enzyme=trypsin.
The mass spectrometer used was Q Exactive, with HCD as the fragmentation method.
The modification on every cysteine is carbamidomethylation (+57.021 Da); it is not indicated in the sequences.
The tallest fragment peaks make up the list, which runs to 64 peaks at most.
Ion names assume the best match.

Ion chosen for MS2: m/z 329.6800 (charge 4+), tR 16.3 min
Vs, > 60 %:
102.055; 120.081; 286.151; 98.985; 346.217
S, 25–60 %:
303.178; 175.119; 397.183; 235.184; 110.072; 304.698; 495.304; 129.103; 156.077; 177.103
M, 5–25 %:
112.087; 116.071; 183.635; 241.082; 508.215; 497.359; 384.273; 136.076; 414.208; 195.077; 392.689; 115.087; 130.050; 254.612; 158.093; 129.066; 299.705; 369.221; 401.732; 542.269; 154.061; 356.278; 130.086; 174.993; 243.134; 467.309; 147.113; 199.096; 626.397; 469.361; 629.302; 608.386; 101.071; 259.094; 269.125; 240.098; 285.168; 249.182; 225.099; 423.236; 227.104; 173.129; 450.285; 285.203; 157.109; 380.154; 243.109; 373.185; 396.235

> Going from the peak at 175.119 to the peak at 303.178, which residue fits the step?
The observed gap, 128.059, agrees with the residue mass of glutamine (Q), 128.059.

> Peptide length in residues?
10 amino acid residues.

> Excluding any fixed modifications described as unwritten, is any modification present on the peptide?
The answer is no.

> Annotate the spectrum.
175.119 → y1 +R
303.178 → y2 +Q
285.203 → b2 +RK
384.273 → b3 +V
497.359 → b4 +L
249.182 → b4^2
626.397 → b5 +E
157.109 → y1-H2O
158.093 → y1-NH3
285.168 → y2-H2O
286.151 → y2-NH3
414.208 → y3-H2O
183.635 → b3-H2O^2
608.386 → b5-H2O
304.698 → b5-H2O^2
369.221 → b6-H2O^2
356.278 → a3
469.361 → a4
101.071 → imm Q
102.055 → imm E
112.087 → imm R-NH3

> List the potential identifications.
RKVLEEEEQR, secure